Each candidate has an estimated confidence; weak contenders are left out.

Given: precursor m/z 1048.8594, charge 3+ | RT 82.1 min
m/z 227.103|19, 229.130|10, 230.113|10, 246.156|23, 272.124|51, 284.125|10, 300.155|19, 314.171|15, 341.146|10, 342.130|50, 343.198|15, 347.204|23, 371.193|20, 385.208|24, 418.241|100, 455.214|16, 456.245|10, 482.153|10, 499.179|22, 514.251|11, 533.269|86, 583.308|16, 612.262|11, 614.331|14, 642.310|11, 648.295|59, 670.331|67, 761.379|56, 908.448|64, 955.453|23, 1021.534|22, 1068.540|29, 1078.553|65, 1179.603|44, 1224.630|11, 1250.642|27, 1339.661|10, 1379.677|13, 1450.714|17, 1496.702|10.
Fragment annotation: 227.103 (internal PE) | 229.130 (y2-NH3) | 230.113 (internal ATG) | 246.156 (y2) | 272.124 (internal GVD) | 300.155 (internal DAI) | 314.171 (internal VDV) | 342.130 (internal PED) | 343.198 (internal ATGL) | 347.204 (y3) | 371.193 (internal GVDV) | 385.208 (internal IGVD) | 418.241 (y4) | 455.214 (b7-NH3²⁺) | 482.153 (b4-NH3) | 499.179 (b4) | 533.269 (y5) | 583.308 (internal PEDLK) | 612.262 (b5) | 648.295 (y6) | 761.379 (y7) | 908.448 (y8) | 1021.534 (y9) | 1078.553 (y10) | 1179.603 (y11) | 1250.642 (y12) | 1379.677 (y13) | 1450.714 (y14) | 1496.702 (b13)
Interpretation: [Carbamyl]-NPEDLKWDAIGVDVVAEATGLFLDDATAR (confidence 75%)
Measured neutral mass: 3143.556 Da

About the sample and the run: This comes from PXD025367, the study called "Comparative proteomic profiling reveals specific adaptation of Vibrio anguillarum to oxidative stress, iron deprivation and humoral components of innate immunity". The sample was sourced from Vibrio anguillarum. enzyme=trypsin. The measurements used Q Exactive as the mass spectrometer and HCD for fragmentation.